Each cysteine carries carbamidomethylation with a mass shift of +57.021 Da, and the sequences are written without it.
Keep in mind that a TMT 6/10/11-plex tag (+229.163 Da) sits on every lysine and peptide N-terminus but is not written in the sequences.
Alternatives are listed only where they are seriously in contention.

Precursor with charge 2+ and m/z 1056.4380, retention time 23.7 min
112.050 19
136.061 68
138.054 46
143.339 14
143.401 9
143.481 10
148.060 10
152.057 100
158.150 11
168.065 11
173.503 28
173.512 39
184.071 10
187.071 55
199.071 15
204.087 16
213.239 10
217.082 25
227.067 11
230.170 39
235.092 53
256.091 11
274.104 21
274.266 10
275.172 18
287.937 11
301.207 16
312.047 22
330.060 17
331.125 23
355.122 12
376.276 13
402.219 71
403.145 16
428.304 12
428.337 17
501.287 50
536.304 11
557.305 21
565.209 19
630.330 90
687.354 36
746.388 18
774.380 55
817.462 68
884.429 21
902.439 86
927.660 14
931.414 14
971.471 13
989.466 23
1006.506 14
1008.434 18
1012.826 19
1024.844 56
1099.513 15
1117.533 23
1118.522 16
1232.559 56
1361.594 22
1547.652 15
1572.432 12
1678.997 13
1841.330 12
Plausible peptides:
- GDVEGSQSQDEGEGSGESE, probability 99%
Mods: only the fixed ones; Monoisotopic mass: 2110.8613 Da; Mass error: +0.0 ppm; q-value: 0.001; From protein: Structural maintenance of chromosomes protein 3 (SMC3, Q9UQE7); Residues: 1060-1078; Species: Homo sapiens
Fragment ions: 630.330: b4; 902.439: b7; 402.219: b2; 1232.559: b10; 774.380: b6; 187.071: int(EG); 235.092: y2; 501.287: b3; 230.170: tag ion; 687.354: b5; 217.082: y2-H2O; 989.466: b8; 1117.533: b9; 331.125: int(SQD); 1361.594: b11; 884.429: b7-H2O; 274.104: int(EGS); 565.209: y6; 746.388: a6; 403.145: y4-H2O; 1547.652: b13; 1099.513: b9-H2O; 971.471: b8-H2O; 256.091: int(EGS-H2O); 148.060: y1

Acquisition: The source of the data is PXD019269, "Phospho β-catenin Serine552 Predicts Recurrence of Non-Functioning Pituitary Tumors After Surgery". The sample originates from Homo sapiens. Phosphoproteomic comparison of non-functioning pituitary neuroendocrine tumours grouped as non-invasive/non-recurrent, invasive and recurrent, aiming to find phosphorylation markers of recurrence after surgery. Tumour lysates were pooled per subgroup, TMT 4-plex labelled, combined, fractionated into 12 fractions and each fraction run in duplicate. Experimental condition: material: pituitary tumour tissue; clinical group: non-functioning pituitary tumour; extract: TiO2 phosphopeptide enrichment; tmt channels: non-invasive/non-recurrent (126), invasive (127, 129), recurrent (130); fraction: bRPLC fraction 7. Digest: trypsin. Note that the data were acquired on LTQ Orbitrap with HCD fragmentation.